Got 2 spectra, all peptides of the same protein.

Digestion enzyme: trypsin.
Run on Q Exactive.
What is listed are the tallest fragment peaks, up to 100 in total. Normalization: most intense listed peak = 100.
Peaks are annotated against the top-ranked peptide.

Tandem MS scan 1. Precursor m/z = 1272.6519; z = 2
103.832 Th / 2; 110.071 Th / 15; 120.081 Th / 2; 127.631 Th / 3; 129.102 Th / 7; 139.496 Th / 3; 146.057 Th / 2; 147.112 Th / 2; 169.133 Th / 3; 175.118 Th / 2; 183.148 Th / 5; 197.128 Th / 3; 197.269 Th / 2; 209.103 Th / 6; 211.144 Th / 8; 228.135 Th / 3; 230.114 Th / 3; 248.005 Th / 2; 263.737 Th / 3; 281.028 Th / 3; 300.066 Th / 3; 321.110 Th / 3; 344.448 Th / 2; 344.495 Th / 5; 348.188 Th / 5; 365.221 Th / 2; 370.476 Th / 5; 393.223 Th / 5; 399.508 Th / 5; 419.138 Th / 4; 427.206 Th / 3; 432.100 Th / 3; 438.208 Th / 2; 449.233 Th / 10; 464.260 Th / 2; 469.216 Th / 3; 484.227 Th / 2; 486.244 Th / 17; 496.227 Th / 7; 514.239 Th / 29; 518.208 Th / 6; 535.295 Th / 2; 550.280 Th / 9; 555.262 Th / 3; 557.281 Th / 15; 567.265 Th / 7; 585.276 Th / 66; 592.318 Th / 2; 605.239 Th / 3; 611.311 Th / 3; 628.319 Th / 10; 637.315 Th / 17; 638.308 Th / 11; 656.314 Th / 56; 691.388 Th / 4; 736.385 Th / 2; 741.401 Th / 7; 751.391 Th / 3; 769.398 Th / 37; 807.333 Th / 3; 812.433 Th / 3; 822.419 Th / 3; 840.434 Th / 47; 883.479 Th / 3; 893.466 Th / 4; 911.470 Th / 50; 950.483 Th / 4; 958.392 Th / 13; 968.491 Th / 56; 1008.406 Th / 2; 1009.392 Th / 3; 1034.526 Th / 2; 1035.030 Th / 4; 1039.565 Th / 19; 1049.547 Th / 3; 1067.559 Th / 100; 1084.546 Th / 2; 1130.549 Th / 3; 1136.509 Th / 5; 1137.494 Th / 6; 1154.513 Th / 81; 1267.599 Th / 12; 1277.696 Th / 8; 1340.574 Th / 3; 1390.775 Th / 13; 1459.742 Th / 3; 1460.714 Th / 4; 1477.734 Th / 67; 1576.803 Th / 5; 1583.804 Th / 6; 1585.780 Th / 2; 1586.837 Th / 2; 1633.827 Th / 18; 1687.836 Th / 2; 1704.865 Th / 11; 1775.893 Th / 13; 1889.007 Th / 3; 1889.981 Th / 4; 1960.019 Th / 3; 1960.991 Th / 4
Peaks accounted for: imm(H) (110.071) | imm(F) (120.081) | y1-H2O+ (129.102) | y1+ (147.112) | int VP-CO (169.133) | int PI-CO (183.148) | int VP (197.128) | int HA (209.103) | int PI (211.144) | int AGV (228.135) | b3+ (230.114) | y3+ (348.188) | int HAAI (393.223) | int PVC[Cysteinyl] (419.138) | int AFHA (427.206) | y4+ (449.233) | a5+ (486.244) | b5-H2O+ (496.227) | b5+ (514.239) | int PVC[Cysteinyl]V (518.208) | y5+ (550.280) | a6+ (557.281) | b6-H2O+ (567.265) | b6+ (585.276) | int PVC[Cysteinyl]VS (605.239) | a7+ (628.319) | y6+ (637.315) | b7-H2O+ (638.308) | b7+ (656.314) | y7+ (736.385) | a8+ (741.401) | b8-H2O+ (751.391) | b8+ (769.398) | a9+ (812.433) | b9-H2O+ (822.419) | b9+ (840.434) | a10+ (883.479) | b10-H2O+ (893.466) | b10+ (911.470) | b11-H2O+ (950.483) | y8+ (958.392) | b11+ (968.491) | a12+ (1039.565) | b12-H2O+ (1049.547) | b12+ (1067.559) | y10-H2O+ (1136.509) | y10-NH3+ (1137.494) | y10+ (1154.513) | y11+ (1267.599) | b14+ (1277.696) | b15+ (1390.775) | y13-NH3+ (1460.714) | y13+ (1477.734) | y14+ (1576.803) | y15+ (1633.827) | y16-NH3+ (1687.836) | y16+ (1704.865) | y17+ (1775.893) | b19-H2O+ (1889.981) | y19+ (1960.019)
Call: TGAFHAAIAAGVPIIPVC[Cysteinyl]VSTTSNK
Match probability: 90%
Lower-ranked matches: none

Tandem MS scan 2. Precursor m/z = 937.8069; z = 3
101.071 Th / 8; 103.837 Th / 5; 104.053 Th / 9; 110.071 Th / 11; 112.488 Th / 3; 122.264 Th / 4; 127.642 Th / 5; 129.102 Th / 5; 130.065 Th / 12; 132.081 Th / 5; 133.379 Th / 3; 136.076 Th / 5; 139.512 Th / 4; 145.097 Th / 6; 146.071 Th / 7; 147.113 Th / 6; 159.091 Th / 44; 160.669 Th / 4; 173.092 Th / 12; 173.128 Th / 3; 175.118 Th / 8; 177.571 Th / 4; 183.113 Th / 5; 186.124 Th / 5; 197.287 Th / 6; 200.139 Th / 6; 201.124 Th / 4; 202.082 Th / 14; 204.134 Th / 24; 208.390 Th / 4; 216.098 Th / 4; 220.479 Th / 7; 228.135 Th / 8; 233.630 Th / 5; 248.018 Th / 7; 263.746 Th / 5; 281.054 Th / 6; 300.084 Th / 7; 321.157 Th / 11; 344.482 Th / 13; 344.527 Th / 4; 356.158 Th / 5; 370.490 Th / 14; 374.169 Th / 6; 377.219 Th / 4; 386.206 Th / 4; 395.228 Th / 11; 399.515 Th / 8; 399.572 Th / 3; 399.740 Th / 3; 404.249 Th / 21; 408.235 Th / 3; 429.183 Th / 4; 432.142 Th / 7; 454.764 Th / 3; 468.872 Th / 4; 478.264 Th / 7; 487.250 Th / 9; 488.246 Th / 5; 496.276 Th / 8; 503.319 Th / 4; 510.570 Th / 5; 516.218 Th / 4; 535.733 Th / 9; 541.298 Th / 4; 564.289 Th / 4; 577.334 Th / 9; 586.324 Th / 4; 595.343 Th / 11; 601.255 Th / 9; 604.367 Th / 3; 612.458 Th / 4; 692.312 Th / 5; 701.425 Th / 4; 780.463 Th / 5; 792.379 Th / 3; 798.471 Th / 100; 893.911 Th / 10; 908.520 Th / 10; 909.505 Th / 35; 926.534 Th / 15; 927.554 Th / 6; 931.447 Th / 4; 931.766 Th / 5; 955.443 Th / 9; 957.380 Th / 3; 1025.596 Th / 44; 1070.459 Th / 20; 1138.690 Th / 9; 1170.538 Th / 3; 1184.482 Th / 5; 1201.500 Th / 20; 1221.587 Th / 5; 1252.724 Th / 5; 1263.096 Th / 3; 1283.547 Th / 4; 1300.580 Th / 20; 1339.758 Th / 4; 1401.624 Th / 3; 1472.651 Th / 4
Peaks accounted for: imm(Q) (101.071) | imm(M) (104.053) | imm(H) (110.071) | y1-H2O+ (129.102) | imm(Y) (136.076) | int TA-CO (145.097) | y1+ (147.113) | int TA (173.092) | int VT-CO (173.128) | int VT-H2O (183.113) | y2-H2O+ (186.124) | int NI-CO (200.139) | int VT (201.124) | int SN (202.082) | y2+ (204.134) | int NI (228.135) | int TASN (374.169) | int ASNI (386.206) | int PPTV (395.228) | y8++ (399.740) | y4+ (404.249) | y9-H2O++ (454.764) | int PPTVT (496.276) | y5+ (503.319) | b9++ (535.733) | b5+ (564.289) | int PPTVTV (595.343) | b10++ (601.255) | y6+ (604.367) | b12-H2O++ (692.312) | y7+ (701.425) | y8-H2O+ (780.463) | b7+ (792.379) | y8+ (798.471) | b16++ (893.911) | y9-H2O+ (908.520) | y9-NH3+ (909.505) | y9+ (926.534) | b8+ (955.443) | y10+ (1025.596) | b9+ (1070.459) | y11+ (1138.690) | b10-NH3+ (1184.482) | b10+ (1201.500) | y12+ (1252.724) | b11-NH3+ (1283.547) | b11+ (1300.580) | y13+ (1339.758) | b12+ (1401.624) | b13+ (1472.651)
Call: IANHQNNYDMVTASNIVQPPTVTVGK
Match probability: 99%
Lower-ranked matches: none

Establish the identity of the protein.
1-acyl-sn-glycerol-3-phosphate acyltransferase (plsC, P26647, Escherichia coli).

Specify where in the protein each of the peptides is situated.
IANHQNNYDMVTASNIVQPPTVTVGK (70-95), TGAFHAAIAAGVPIIPVCVSTTSNK (161-185).

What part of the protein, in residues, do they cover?
51 of 245 amino acid residues (21%).